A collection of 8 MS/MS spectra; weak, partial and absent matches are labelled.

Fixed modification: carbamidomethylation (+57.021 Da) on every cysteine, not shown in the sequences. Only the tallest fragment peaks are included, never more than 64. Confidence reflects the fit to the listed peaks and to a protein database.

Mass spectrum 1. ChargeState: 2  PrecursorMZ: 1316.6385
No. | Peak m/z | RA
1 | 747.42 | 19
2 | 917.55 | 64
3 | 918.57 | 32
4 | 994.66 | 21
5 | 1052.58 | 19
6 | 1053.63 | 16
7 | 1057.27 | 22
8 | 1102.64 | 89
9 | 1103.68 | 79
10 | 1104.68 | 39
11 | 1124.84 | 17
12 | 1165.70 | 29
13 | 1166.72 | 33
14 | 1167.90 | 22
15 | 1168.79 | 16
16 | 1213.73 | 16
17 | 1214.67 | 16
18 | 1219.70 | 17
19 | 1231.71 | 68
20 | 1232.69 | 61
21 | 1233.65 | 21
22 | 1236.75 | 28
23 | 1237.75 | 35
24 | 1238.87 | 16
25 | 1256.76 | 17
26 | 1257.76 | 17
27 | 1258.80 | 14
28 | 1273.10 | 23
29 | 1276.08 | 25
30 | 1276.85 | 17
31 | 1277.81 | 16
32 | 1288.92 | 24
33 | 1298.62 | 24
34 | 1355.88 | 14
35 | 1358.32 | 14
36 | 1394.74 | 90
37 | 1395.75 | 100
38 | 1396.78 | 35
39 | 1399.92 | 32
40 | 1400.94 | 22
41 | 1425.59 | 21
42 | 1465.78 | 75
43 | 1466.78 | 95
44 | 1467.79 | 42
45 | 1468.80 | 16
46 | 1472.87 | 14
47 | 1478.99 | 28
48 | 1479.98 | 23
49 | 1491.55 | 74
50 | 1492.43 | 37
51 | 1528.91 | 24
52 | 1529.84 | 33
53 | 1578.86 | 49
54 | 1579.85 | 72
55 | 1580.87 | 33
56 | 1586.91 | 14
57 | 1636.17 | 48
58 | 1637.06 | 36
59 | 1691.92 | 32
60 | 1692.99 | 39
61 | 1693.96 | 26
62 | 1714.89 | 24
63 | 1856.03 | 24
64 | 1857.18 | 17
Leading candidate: FGGAAAGPFYLLAYEGQGLEDNTLR picked at isotope +2
Est. probability: 70%
Also possible: FGGAAAGPFYLLAYEGQ[Deamidated]GLEDNTLR picked at isotope +1, probability 20%
Deamidation and a 13C precursor both add about 1 Da.
Annotation (first sequence):
m/z 747.42: y6
m/z 917.55: y8
m/z 918.57: y8 iso1
m/z 1052.58: b11
m/z 1053.63: b11 iso1
m/z 1102.64: y10
m/z 1165.70: b12
m/z 1213.73: y23++ or y11-H2O
m/z 1231.71: y11
m/z 1232.69: y11 iso1
m/z 1236.75: b13
m/z 1394.74: y12
m/z 1399.92: b14
m/z 1400.94: b14 iso1
m/z 1465.78: y13
m/z 1528.91: b15
m/z 1578.86: y14
m/z 1691.92: y15
m/z 1692.99: y15 iso1
m/z 1856.03: a19

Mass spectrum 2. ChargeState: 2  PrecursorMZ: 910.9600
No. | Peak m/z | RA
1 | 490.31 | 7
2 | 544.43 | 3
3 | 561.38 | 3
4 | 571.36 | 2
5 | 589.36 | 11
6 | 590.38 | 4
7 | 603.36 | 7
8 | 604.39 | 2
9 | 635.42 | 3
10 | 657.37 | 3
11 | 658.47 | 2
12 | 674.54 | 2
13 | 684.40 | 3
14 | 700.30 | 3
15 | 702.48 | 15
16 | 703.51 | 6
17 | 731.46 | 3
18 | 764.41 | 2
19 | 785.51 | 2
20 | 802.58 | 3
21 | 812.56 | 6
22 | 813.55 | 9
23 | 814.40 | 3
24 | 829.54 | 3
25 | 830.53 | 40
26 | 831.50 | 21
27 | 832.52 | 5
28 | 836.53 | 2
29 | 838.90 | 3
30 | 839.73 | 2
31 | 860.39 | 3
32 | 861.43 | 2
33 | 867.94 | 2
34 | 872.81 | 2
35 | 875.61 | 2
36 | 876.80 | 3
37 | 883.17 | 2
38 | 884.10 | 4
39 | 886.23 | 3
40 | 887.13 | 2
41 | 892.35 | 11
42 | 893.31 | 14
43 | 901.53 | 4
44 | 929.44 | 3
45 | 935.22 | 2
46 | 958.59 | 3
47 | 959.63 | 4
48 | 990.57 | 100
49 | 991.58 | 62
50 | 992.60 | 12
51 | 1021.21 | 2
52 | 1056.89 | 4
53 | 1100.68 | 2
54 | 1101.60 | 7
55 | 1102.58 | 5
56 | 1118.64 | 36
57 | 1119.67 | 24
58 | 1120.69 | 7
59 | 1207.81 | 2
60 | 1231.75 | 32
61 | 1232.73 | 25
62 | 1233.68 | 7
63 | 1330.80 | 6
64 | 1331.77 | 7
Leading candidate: VAGDFVLQPEEEFLAR picked at isotope +1
Est. probability: 90%
Annotation:
m/z 490.31: b5
m/z 561.38: a6
m/z 571.36: b6-H2O
m/z 589.36: b6
m/z 590.38: b6 iso1
m/z 635.42: y5
m/z 674.54: a7
m/z 684.40: b7-H2O
m/z 702.48: b7
m/z 703.51: b7 iso1
m/z 764.41: y6
m/z 812.56: b8-H2O
m/z 813.55: b8-NH3
m/z 814.40: b8-NH3 iso1
m/z 830.53: b8
m/z 831.50: b8 iso1
m/z 990.57: y8
m/z 991.58: y8 iso1
m/z 1100.68: y9-H2O
m/z 1101.60: y9-NH3
m/z 1102.58: y9-NH3 iso1
m/z 1118.64: y9
m/z 1119.67: y9 iso1
m/z 1231.75: y10
m/z 1232.73: y10 iso1
m/z 1330.80: y11
m/z 1331.77: y11 iso1

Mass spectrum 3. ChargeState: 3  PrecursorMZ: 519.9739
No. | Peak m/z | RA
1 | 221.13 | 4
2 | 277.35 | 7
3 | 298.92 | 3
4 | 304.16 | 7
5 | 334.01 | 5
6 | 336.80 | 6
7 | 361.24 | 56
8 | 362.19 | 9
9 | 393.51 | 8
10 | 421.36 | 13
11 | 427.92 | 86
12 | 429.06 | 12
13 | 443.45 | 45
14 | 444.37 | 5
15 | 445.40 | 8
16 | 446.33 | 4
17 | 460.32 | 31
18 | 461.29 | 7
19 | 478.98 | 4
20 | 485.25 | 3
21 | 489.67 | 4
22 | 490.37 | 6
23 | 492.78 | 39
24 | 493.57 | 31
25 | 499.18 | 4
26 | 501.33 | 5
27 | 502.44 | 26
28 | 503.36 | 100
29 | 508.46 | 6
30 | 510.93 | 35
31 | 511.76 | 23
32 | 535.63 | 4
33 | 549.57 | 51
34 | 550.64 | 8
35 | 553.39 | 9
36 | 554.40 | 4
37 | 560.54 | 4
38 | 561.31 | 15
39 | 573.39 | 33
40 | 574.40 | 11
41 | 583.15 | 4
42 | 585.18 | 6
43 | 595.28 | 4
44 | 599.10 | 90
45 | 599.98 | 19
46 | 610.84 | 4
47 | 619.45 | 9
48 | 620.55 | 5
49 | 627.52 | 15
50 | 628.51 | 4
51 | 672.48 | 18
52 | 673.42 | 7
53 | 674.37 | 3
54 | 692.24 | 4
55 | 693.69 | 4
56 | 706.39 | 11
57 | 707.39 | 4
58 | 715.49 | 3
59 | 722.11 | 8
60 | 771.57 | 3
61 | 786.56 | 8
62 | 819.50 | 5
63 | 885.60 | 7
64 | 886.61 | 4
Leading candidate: YGKVPGLAVVIVGER picked at isotope +1
Est. probability: 99%
Annotation:
m/z 221.13: b2
m/z 304.16: y2
m/z 361.24: y3
m/z 362.19: y3 iso1
m/z 443.45: b9++
m/z 460.32: y4
m/z 461.29: y4 iso1
m/z 492.78: b10++
m/z 549.57: b11++
m/z 573.39: y5
m/z 574.40: y5 iso1
m/z 599.10: b12++
m/z 627.52: b13++
m/z 672.48: y6
m/z 673.42: y6 iso1
m/z 715.49: b7
m/z 771.57: y7
m/z 786.56: b8
m/z 885.60: b9
m/z 886.61: b9 iso1

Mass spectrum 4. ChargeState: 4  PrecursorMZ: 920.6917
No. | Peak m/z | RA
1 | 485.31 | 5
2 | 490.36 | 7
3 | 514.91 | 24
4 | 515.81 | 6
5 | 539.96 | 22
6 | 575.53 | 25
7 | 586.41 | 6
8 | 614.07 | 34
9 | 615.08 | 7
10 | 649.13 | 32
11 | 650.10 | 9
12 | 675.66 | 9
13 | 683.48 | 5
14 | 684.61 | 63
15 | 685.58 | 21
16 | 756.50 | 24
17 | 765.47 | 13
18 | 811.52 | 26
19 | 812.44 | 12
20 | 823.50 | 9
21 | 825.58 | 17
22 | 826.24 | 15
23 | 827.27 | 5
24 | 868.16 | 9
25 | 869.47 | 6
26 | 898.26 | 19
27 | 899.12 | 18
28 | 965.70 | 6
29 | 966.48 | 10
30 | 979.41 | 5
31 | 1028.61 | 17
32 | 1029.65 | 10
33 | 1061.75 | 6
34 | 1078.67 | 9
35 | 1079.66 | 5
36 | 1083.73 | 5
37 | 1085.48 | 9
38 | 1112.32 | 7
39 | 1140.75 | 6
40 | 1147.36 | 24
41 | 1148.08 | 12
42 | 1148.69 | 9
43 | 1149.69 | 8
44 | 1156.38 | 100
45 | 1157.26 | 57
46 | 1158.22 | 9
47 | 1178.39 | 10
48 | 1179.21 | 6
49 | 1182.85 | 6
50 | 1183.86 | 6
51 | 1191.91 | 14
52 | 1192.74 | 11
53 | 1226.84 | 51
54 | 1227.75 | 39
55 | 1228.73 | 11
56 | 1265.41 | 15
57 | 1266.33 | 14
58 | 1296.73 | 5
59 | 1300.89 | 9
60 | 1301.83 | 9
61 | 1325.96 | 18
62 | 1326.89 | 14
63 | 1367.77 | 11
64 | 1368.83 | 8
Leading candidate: RGESGPVQPAVAFAPN[Deamidated]GTAAQNTGGDPTPNCATGPAIK picked at isotope +2
Est. probability: 80%
Also possible: RGESGPVQPAVAFAPNGTAAQN[Deamidated]TGGDPTPNCATGPAIK picked at isotope +2, probability 5%; anything else, probability 15%
Annotation (first sequence):
m/z 485.31: y5
m/z 490.36: b10++
m/z 514.91: y10++
m/z 539.96: b11++
m/z 575.53: b12++
m/z 586.41: y6
m/z 614.07: y12++
m/z 649.13: b13++
m/z 683.48: b7
m/z 684.61: b14++
m/z 811.52: b8
m/z 812.44: b8 iso1
m/z 869.47: b18++
m/z 979.41: b10
m/z 1028.61: y10
m/z 1029.65: y10 iso1
m/z 1078.67: b11
m/z 1079.66: b11 iso1
m/z 1112.32: b23++
m/z 1140.75: b24++
m/z 1156.38: y24++
m/z 1182.85: y25-H2O++
m/z 1191.91: y25++
m/z 1226.84: y12 or b26++
m/z 1265.41: y26++
m/z 1296.73: b13
m/z 1300.89: y27++
m/z 1325.96: b28++
m/z 1367.77: b14
m/z 1368.83: b14 iso1

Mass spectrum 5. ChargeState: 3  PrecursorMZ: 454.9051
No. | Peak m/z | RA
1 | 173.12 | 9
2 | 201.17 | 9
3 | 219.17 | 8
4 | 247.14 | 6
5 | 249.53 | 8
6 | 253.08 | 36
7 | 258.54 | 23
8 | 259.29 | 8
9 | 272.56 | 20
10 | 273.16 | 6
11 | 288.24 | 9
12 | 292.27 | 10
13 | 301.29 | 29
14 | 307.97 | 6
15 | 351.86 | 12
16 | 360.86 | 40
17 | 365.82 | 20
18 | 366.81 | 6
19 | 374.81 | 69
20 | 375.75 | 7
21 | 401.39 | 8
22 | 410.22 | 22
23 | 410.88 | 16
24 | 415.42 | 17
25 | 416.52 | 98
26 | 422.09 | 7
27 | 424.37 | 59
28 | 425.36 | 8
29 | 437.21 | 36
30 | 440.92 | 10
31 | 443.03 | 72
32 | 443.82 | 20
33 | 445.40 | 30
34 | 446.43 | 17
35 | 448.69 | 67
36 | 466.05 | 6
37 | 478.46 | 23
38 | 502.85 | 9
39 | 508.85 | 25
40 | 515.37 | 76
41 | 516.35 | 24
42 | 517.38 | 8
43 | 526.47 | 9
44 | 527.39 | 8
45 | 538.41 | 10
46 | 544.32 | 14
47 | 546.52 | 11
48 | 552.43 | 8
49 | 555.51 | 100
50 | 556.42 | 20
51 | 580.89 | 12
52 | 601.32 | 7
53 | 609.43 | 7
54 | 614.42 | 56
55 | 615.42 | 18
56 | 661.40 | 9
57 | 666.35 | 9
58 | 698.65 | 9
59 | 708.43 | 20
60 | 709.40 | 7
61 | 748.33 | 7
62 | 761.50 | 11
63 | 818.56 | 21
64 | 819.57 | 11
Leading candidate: DHGPHGFVVQIR picked at isotope +1
Est. probability: 99%
Annotation:
m/z 253.08: b2
m/z 272.56: b5++
m/z 288.24: y2
m/z 301.29: b6++
m/z 307.97: y5++
m/z 351.86: y9+++
m/z 365.82: b7-H2O++
m/z 374.81: b7++
m/z 415.42: b8-H2O++
m/z 416.52: y11+++
m/z 424.37: b8++
m/z 448.69: precursor-H2O+++
m/z 478.46: y8++
m/z 515.37: y4
m/z 516.35: y4 iso1
m/z 544.32: b5
m/z 555.51: y10++
m/z 601.32: b6
m/z 614.42: y5
m/z 615.42: y5 iso1
m/z 748.33: b7
m/z 761.50: y6
m/z 818.56: y7
m/z 819.57: y7 iso1

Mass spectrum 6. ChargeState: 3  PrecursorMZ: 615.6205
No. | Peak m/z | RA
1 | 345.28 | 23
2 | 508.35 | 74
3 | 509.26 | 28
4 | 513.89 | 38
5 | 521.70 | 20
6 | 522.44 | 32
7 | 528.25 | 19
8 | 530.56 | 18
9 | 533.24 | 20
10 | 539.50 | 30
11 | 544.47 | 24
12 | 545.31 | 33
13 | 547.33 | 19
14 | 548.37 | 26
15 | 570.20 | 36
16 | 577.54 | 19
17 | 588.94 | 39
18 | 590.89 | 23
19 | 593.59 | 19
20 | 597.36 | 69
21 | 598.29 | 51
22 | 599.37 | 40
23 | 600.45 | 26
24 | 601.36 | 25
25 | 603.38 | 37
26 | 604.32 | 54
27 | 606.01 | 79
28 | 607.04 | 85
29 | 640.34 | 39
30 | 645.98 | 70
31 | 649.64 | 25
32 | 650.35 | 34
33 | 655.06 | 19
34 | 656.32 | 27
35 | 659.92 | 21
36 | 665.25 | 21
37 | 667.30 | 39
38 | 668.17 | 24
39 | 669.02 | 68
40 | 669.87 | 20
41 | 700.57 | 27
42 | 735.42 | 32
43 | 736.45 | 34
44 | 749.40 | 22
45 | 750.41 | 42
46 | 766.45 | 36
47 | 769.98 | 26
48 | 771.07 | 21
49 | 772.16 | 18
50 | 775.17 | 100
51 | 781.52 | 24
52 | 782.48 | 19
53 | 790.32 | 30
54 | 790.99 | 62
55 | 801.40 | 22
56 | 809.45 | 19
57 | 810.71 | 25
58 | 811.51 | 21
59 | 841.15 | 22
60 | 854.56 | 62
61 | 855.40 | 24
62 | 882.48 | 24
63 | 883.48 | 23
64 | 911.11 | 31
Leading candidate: YGNPIAGQFEVCAMASK picked at isotope +2
Est. probability: 80%
Also possible: anything else, probability 20%
Annotation:
m/z 521.70: y9++
m/z 528.25: b5-NH3
m/z 539.50: b10++
m/z 545.31: b5
m/z 588.94: b11++
m/z 656.32: b7-NH3
m/z 667.30: y6
m/z 669.02: b12++
m/z 749.40: y7-NH3
m/z 766.45: y7
m/z 769.98: b14++
m/z 801.40: b8

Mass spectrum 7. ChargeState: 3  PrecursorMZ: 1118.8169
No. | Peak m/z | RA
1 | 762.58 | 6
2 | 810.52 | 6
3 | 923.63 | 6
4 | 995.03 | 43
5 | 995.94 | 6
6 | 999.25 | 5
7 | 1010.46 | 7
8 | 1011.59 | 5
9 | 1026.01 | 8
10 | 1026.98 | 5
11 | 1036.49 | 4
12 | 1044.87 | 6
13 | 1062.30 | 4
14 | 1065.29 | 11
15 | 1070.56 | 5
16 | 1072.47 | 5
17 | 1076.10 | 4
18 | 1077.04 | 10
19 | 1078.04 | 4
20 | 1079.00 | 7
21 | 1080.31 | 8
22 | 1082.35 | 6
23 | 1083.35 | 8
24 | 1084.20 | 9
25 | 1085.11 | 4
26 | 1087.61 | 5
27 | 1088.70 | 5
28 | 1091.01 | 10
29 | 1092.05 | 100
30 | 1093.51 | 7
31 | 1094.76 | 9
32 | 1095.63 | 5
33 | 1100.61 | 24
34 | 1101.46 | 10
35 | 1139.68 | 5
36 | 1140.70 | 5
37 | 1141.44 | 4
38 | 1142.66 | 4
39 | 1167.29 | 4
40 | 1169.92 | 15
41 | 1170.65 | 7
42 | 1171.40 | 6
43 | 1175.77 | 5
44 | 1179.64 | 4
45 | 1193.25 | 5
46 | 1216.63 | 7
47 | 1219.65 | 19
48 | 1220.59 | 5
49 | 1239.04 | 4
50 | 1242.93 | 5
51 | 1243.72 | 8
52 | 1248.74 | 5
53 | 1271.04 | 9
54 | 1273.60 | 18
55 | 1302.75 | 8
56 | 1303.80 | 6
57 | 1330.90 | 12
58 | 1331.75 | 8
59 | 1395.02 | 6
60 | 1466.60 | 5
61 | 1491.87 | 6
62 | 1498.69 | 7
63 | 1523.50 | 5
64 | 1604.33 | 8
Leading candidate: ADSVTCSFFGDGTCNVGQFYESLNMAALYK picked at isotope +2
Est. probability: 40%
Also possible: ADSVTCSFFGDGTCN[Deamidated]VGQFYESLNMAALYK picked at isotope +1, probability 35%; ADSVTCSFFGDGTCNVGQ[Deamidated]FYESLNMAALYK picked at isotope +1, probability 10%; anything else, probability 15%
Deamidation and a 13C precursor both add about 1 Da.
Annotation (first sequence):
m/z 923.63: y8
m/z 1010.46: y9
m/z 1011.59: y9 iso1
m/z 1026.01: b19++
m/z 1072.47: b10
m/z 1139.68: y10
m/z 1140.70: y10 iso1
m/z 1169.92: y21++
m/z 1302.75: y11
m/z 1303.80: y11 iso1

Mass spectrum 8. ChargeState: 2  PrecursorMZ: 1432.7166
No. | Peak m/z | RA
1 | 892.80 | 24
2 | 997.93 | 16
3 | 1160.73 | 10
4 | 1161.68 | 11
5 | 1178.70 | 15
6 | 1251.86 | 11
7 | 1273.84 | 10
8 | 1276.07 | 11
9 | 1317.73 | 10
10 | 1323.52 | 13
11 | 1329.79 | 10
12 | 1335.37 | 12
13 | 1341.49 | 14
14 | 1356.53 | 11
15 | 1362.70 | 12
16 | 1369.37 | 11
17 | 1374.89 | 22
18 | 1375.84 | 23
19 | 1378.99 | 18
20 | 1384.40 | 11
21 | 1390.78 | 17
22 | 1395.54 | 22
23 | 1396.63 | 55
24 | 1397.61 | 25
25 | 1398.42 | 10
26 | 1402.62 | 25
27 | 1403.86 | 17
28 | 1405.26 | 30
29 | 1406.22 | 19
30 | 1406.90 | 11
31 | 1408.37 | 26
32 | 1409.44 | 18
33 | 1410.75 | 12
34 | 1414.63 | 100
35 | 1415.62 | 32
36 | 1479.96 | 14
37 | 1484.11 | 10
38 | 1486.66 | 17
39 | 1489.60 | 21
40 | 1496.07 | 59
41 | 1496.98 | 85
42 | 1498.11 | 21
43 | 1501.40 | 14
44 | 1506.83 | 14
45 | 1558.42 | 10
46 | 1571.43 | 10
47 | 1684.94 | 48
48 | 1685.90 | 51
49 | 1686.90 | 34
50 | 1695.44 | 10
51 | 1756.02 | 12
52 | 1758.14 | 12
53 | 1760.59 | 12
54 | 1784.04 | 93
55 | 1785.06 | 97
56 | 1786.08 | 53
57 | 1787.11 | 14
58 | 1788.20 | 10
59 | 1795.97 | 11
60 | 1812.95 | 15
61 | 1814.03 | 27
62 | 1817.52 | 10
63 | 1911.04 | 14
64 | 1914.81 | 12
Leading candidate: TQALWVTSYGAPEWLNELLSELDAR picked at isotope +2
Est. probability: 50%
Also possible: ALRPTVCQVDGCGRDLSAEKAYLQR picked at isotope +1, probability 5%; anything else, probability 45%
The evidence is split between these peptides.
Annotation (first sequence):
m/z 1161.68: b11-NH3
m/z 1178.70: b11
m/z 1684.94: y14
m/z 1685.90: y14 iso1
m/z 1756.02: y15
m/z 1812.95: y16

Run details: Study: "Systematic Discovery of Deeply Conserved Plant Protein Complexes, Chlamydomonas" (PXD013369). This one is from Chlamydomonas reinhardtii. Recorded for this sample: run type: fraction series; strain: UTEX 2337 (cell wall-less); material: whole cells; extract: nuclear extract (CelLytic PN kit); method: size exclusion fractionation (BioSep-SEC-s4000), Orbitrap Fusion; fraction: 34. The peptides come from proteins digested with trypsin. Fragment tolerance: 0.5 m/z.